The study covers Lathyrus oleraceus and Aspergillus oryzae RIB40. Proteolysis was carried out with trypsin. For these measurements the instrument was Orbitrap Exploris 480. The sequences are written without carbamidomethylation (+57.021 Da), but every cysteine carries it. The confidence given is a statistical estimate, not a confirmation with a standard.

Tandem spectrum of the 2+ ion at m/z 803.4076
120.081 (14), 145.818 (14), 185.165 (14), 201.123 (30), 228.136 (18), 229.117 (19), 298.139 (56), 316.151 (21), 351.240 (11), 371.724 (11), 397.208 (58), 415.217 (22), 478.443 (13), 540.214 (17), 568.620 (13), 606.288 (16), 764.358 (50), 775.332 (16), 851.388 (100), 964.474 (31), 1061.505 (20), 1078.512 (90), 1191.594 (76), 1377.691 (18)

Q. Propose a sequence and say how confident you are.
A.
* DISVLNLSGTTESNR 0.99

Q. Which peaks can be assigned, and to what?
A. 201.123 -> a2, 228.136 -> int(LN), 229.117 -> b2, 298.139 -> b3-H2O, 316.151 -> b3, 397.208 -> b4-H2O, 415.217 -> b4, 606.288 -> y5, 764.358 -> y7, 851.388 -> y8, 964.474 -> y9, 1061.505 -> y10-NH3, 1078.512 -> y10, 1191.594 -> y11, 1377.691 -> y13

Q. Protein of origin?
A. DNA, SC102 (AO090102000139, Q2UB25, Aspergillus oryzae), residues 340 to 354.

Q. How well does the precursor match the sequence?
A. The calculated m/z equals 803.4076; accordingly, the error equals 0.0 ppm.

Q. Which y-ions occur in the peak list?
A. y5, y7, y8, y9, y10, y11 and y13.